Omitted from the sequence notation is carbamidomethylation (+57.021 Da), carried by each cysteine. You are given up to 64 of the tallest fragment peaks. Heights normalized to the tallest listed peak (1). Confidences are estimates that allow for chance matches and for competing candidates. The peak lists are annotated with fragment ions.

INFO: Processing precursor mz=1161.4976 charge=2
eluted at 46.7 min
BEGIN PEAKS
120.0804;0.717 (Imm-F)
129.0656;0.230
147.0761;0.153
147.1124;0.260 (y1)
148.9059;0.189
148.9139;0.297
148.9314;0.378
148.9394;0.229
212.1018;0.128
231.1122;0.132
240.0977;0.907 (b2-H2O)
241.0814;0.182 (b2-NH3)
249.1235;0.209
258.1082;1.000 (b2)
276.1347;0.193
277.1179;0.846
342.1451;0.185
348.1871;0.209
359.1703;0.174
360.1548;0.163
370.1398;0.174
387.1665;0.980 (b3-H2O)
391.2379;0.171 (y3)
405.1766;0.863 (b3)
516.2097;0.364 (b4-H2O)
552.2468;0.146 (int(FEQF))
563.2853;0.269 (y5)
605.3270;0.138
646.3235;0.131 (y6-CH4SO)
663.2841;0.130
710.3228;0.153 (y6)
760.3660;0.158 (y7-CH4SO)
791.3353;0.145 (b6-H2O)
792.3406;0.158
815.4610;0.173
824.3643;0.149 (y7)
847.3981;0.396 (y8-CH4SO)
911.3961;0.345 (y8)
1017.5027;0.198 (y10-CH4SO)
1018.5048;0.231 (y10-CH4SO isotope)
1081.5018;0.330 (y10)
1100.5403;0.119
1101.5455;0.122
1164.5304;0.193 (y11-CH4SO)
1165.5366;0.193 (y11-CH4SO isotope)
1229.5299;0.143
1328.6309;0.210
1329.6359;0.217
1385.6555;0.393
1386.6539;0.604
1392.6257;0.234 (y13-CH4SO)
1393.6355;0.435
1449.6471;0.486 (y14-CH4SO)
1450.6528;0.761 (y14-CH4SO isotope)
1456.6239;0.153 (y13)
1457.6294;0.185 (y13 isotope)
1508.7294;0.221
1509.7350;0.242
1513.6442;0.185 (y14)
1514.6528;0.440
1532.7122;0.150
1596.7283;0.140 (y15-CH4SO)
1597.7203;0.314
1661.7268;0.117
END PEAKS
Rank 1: EQFEQFGPMM(ox)GLSNM(ox)GDMIK, low; EQFEQFGPM(ox)MGLSNM(ox)GDMIK, low
The site of the modification is ambiguous.
Measured neutral mass: 2320.981 Da

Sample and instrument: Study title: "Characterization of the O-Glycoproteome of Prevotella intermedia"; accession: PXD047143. Sample from Prevotella intermedia ATCC 25611 = DSM 20706. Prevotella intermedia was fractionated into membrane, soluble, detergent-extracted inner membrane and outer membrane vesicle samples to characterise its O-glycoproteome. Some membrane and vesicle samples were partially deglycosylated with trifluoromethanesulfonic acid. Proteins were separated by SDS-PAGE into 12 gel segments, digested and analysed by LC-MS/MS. Experimental condition: strain: ATCC 25611. Digestion enzyme: trypsin. MS used: Orbitrap Fusion Lumos.